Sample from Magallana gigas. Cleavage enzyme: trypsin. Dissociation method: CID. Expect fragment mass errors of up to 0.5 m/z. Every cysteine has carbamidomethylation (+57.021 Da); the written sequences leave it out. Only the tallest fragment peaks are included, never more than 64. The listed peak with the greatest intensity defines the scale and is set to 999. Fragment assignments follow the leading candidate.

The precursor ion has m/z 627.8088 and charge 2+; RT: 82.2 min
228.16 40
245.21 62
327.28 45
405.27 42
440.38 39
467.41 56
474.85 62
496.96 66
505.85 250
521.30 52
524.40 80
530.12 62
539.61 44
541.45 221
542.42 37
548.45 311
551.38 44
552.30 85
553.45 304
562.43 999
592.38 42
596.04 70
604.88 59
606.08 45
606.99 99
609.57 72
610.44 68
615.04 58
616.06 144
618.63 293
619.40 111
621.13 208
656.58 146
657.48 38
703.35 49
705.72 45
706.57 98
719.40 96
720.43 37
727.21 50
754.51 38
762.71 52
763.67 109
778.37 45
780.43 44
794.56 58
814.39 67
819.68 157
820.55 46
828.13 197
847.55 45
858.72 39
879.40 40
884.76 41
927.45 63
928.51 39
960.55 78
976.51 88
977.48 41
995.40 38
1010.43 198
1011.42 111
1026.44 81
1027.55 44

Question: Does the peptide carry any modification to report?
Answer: Yes; oxidation on M2.

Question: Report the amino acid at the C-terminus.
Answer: The residue is leucine or isoleucine (L/I).

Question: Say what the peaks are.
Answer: y(2) +LL at 245.21 | y(6) at 703.35 | y(8) +EK at 960.55 | b(4) at 552.30 | b(6) +PE at 778.37 | b(7) +T at 879.40 | b(8) +M at 1010.43 | b(8)++ at 505.85 | b(9)++ +L at 562.43 | y(7)-NH3 at 814.39 | b(9)-H2O++ at 553.45 | a(4) at 524.40 | parent-H2O++ at 618.63 | b(8) iso1 at 1011.42

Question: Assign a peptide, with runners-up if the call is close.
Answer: FM(ox)EKPETMLL (probable)